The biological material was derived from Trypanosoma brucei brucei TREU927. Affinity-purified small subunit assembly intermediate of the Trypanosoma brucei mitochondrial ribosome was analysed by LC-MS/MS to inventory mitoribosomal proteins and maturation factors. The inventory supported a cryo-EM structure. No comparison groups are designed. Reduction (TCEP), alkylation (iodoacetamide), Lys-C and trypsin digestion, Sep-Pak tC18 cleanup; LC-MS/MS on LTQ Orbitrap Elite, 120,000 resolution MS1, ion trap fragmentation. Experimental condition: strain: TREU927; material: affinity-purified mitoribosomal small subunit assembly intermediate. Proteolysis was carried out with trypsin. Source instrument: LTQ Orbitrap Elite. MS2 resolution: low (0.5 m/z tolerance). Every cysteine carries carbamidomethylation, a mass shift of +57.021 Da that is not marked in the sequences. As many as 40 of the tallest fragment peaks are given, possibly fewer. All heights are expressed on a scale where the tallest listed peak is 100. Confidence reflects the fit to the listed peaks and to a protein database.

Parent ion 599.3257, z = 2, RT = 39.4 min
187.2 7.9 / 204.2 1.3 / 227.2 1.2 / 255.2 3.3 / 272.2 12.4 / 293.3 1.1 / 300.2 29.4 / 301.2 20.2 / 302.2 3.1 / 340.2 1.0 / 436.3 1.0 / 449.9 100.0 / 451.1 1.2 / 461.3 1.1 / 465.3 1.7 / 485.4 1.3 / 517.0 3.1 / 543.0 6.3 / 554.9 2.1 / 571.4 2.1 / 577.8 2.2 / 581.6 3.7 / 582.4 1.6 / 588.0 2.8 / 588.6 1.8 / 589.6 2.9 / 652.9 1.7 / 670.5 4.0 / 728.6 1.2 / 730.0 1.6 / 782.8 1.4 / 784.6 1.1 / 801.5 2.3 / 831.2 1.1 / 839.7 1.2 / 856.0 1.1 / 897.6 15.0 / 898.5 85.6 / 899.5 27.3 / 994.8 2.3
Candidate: LWPMQQIPGK, confident, 99%
PTMs: none
Intensity explained: 81%
From protein: LysM domain-containing protein (Tb05.45E22.300, Q57Z45)
Position in protein: 757-766
Species: Trypanosoma brucei
Ion assignments: {"y2-NH3": 187.2, "y2": 204.2, "a2": 272.2, "b2": 300.2, "y8^2": 449.9, "y9^2": 543.0, "y6": 670.5, "y7": 801.5, "b7": 897.6, "y8": 898.5, "y8 M+1": 899.5, "b8": 994.8}